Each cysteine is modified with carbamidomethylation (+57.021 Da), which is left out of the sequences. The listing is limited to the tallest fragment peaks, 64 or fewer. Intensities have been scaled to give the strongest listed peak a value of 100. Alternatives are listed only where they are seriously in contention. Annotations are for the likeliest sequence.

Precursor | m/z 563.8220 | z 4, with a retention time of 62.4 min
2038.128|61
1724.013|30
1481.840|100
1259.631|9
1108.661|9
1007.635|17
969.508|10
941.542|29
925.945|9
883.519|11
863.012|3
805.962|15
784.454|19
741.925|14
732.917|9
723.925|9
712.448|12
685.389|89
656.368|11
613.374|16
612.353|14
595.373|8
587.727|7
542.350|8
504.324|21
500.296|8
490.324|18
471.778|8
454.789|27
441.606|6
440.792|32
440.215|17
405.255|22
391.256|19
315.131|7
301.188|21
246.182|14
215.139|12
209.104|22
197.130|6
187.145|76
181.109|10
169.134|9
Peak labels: 301.188 y(3), 941.542 y(9), 805.962 y(15)^2, 1724.013 y(16), 2038.128 y(19), 215.139 b(2), 656.368 b(12)^2, 197.130 b(2)-H2O, 187.145 a(2), 315.131 internal ADQ
Leading candidate: TLADQIDINKAKPSSQIKPGK (confidence 90%)
Mods: none
Formula: C98H170N28O32
Calculated mass: 2251.2536 Da
Mass error: +2.3 ppm
Bonds covered: 5 of 20
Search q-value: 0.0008
Neutral mass: 2251.259 Da
Order taken from the database: T1-L2, A3-Q5, D7-K12, P13-K18, P19-K21
Probable second peptide in the scan: SRVAKAPVVVPAGVDVK [z=3] - 246.182 y(2), 613.374 b(6), 685.389 y(7), 784.454 y(8), 883.519 y(9), 1007.635 b(10)

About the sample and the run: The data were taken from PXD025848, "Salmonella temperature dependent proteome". The sample was sourced from Salmonella enterica subsp. enterica serovar Typhimurium str. 14028S. Proteolysis: trypsin. The data come from Q Exactive.